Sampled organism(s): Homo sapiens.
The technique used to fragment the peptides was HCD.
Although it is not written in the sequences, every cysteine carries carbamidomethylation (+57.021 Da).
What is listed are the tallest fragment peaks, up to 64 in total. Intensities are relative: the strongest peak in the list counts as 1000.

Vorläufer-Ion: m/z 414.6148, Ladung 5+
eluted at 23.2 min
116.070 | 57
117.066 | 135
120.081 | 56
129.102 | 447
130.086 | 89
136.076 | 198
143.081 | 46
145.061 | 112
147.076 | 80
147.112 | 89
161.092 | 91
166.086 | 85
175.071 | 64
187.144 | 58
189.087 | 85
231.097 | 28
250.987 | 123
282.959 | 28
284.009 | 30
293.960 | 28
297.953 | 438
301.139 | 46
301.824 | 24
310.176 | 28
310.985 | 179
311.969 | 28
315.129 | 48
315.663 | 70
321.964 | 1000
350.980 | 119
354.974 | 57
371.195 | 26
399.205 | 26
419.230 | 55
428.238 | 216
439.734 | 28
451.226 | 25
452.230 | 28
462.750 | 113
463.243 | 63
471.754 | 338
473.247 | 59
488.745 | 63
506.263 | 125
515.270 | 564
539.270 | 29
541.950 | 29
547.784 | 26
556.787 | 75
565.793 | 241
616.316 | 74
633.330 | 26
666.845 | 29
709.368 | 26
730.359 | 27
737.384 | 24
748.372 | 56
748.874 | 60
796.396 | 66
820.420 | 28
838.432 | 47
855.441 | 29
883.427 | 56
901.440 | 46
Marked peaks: y1 (147.112), y2 (310.176), y7(2+) (428.238), y8(2+) (471.754), y9(2+) (515.270), y10(2+) (565.793), y11(2+) (616.316), y12(2+) (666.845), y13(2+) (748.372), y14(3+) (541.950), b2 (145.061), b7 (737.384), b8 (838.432), y1-H2O (129.102), y1-NH3 (130.086), y2-NH3(2+) (147.076), y7-H2O(2+) (419.230), y8-H2O(2+) (462.750), y8-NH3(2+) (463.243), y9-H2O(2+) (506.263), y10-H2O(2+) (556.787), b4-H2O (315.129), b8-H2O (820.420), a2 (117.066), internal ST-CO (161.092), internal SS (175.071), internal ST (189.087), immonium Y (136.076), y13(2+) iso1 (748.874)
Assignment: GSSTIKYTTTSSSSRKSYK (prob. 99%)
Formula: C87H145N25O33
Precursor mass error: -2.9 ppm
Precursor neutral mass: 2068.038 Da
Order taken from the database: G1-S2, S3-I5, S13-S17